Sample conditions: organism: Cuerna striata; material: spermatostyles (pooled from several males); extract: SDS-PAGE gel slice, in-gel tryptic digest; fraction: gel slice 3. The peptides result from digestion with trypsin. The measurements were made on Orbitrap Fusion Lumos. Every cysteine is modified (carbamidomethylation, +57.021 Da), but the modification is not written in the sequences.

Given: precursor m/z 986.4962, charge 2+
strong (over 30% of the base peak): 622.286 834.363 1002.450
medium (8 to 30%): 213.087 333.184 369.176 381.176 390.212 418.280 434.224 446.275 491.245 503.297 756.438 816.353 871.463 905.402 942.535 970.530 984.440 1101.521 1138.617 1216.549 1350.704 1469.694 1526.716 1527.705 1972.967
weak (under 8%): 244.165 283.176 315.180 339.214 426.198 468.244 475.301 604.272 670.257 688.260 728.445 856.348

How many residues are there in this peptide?
Residues: 20.

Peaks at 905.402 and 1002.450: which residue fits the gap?
The residue mass of proline (P) is 97.053, which matches the gap of 97.048.

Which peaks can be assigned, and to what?
y4	434.224
y5	491.245
y6	622.286
y8	834.363
y9	905.402
y10	1002.450
y11	1101.521
y12	1216.549
y15	1469.694
y16	1526.716
b4	446.275
b5	503.297
b8	756.438
b9	871.463
b10	970.530
b12	1138.617
b14	1350.704
y6-H2O	604.272
y8-H2O	816.353
y10-H2O	984.440
b3-H2O	315.180
a4	418.280
a5	475.301
a8	728.445
a10	942.535
internal-PD	213.087
internal-PGVD	369.176
internal-PAPD	381.176
internal-PGVDV	468.244

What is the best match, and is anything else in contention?
KGFIGPGVDVPAPDMGTGEK (very strong, 99%)

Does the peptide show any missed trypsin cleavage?
1 in total, after K1.

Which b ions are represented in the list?
b4, b5, b8, b9, b10, b12 and b14.

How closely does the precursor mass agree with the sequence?
Theoretical m/z = 986.4959, thus error = +0.3 ppm.

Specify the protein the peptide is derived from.
glutamate dehydrogenase [NAD(P)(+)] (g.38280, A0A1B6EWB4, Cuerna arida), residues 198 to 217.